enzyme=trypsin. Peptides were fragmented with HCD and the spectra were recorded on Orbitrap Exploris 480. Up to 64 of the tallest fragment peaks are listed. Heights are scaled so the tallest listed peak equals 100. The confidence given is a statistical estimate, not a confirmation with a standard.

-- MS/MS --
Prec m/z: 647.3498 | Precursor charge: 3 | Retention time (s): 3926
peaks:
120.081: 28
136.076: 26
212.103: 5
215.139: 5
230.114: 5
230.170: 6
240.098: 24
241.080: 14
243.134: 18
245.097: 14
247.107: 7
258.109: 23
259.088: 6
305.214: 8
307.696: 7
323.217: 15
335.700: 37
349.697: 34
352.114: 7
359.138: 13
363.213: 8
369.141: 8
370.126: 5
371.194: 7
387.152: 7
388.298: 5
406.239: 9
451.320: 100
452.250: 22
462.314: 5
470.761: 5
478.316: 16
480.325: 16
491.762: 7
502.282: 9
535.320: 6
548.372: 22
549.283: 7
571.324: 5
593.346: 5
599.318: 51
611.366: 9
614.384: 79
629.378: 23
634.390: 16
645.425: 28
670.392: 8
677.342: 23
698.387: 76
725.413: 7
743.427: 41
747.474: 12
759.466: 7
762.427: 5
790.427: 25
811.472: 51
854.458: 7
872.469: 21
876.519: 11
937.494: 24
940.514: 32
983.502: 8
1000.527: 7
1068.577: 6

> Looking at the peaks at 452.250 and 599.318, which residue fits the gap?
Here the gap is 147.068, a match for phenylalanine (F) with its residue mass of 147.068.

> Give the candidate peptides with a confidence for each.
(+304.21)-M(+15.99)FVLEQEEYK(+304.21), very strong, 99%

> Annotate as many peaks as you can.
- Imm-F, 120.081
- Imm-Y, 136.076
- LE-CO internal, 215.139
- EQ-CO internal, 230.114
- EQ-H2O internal, 240.098
- EE-H2O internal, 241.080
- LE internal, 243.134
- EQ internal, 258.109
- EE internal, 259.088
- whole tag, 305.214
- y2 2+, 307.696
- y3-H2O 2+, 363.213
- EQE-H2O internal, 369.141
- LEQ internal, 371.194
- EQE internal, 387.152
- y1, 451.320
- b1, 452.250
- y5-H2O 2+, 491.762
- b2-CH4SO, 535.320
- a2, 571.324
- b2, 599.318
- y2, 614.384
- b3-CH4SO, 634.390
- a3, 670.392
- b3, 698.387
- y3-H2O, 725.413
- y3, 743.427
- b4-CH4SO, 747.474
- b4, 811.472
- y4-H2O, 854.458
- y4, 872.469
- b5-CH4SO, 876.519
- b5, 940.514
- y5-NH3, 983.502
- y5, 1000.527
- b6, 1068.577

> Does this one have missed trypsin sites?
Count: 0.

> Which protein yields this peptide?
Myosin-2 (MYH2, Q9UKX2), residues 496 to 505; number of other genes with the same peptide: 9.